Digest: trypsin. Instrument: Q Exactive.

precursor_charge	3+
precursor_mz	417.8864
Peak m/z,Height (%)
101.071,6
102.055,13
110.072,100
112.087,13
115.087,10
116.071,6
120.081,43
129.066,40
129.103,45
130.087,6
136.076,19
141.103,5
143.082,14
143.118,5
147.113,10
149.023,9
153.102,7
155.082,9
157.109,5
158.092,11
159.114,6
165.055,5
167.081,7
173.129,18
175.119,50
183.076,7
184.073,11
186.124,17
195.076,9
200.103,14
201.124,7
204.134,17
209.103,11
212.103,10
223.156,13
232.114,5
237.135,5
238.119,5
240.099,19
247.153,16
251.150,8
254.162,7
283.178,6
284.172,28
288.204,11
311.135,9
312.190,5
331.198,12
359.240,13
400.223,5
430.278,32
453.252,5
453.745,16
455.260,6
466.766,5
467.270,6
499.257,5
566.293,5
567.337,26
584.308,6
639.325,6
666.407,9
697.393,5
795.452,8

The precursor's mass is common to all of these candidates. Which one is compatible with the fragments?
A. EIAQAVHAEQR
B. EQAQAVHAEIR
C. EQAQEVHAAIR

The answer is C. Matched b and y ions by option: 1 for A, 3 for B and 8 for C.

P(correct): 99%
Labelled peaks:
175.119 → y1
288.204 → y2
359.240 → y3
430.278 → y4
567.337 → y5
284.172 → y5²⁺
666.407 → y6
795.452 → y7
157.109 → y1-H2O
158.092 → y1-NH3
453.252 → y8-H2O²⁺
453.745 → y8-NH3²⁺
240.099 → b2-H2O
311.135 → b3-H2O
102.055 → a1
115.087 → int. AA-CO
143.082 → int. AA
200.103 → int. QA
209.103 → int. HA
237.135 → int. VH
101.071 → immonium Q
110.072 → immonium H
112.087 → immonium R-NH3